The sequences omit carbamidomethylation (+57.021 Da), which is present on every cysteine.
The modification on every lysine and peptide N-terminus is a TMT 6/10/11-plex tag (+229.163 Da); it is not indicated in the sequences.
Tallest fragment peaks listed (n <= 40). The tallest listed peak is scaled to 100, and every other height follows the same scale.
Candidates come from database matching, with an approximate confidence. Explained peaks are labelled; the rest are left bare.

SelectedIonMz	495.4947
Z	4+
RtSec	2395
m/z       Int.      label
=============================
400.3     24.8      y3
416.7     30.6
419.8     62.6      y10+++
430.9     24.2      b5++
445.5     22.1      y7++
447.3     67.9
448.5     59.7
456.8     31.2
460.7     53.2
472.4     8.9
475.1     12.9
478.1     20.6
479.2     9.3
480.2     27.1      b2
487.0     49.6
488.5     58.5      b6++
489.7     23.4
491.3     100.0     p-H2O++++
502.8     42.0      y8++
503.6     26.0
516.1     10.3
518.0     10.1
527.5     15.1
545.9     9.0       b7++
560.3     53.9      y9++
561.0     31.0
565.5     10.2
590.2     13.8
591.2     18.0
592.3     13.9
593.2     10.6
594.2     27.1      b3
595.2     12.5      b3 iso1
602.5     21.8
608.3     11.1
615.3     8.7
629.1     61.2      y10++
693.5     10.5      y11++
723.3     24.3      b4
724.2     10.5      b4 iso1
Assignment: SYNEHDDRVSFPQR
P(correct): 99%
PTMs: only the fixed ones; Calculated monoisotopic mass: 1977.9496 Da; Precursor error: +0.1 ppm; Share of listed intensity explained: 50%; Bonds covered: 7 of 13; From protein: Nuclear RNA export factor 1 (Nxf1, Q99JX7); Protein positions: 7-20; Species: Mus musculus; Order not shown by the fragments: S1-Y2, R8-F11, P12-R14

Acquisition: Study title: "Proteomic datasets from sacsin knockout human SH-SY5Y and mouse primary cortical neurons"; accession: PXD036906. Taxon: Mus musculus. Protease for the digest: trypsin. For these spectra the fragmentation method was CID. MS2 resolution: low (0.5 m/z tolerance).